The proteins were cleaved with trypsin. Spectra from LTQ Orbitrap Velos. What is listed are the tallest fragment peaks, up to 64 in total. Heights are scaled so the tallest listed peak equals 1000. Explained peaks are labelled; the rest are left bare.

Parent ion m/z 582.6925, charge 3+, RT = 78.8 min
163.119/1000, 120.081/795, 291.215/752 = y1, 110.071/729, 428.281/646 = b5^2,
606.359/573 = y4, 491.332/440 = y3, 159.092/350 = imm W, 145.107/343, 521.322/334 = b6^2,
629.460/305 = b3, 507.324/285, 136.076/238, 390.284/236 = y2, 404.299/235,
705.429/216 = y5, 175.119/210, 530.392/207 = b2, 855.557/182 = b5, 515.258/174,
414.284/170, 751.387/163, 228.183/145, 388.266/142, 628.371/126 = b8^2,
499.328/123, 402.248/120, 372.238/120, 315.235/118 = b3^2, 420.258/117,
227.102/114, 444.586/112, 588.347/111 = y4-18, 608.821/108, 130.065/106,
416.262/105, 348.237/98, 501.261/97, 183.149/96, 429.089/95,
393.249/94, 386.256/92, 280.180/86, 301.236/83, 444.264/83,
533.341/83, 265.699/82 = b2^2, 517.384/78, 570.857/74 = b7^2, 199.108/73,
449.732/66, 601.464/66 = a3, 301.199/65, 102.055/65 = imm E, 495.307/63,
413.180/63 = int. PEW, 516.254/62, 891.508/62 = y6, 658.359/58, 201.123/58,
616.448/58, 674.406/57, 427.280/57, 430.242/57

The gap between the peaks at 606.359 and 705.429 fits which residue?
Gap 99.070: valine (V), residue mass 99.068.

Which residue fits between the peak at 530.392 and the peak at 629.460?
The gap comes to 99.068. The residue that fits is valine (V), residue mass 99.068.

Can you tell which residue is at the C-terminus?
That is lysine (K).

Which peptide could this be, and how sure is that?
[iTRAQ4plex]-LK[iTRAQ4plex]VPEWVDTVK[iTRAQ4plex] (high)

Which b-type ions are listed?
b2, b3, b5, b6, b7 and b8.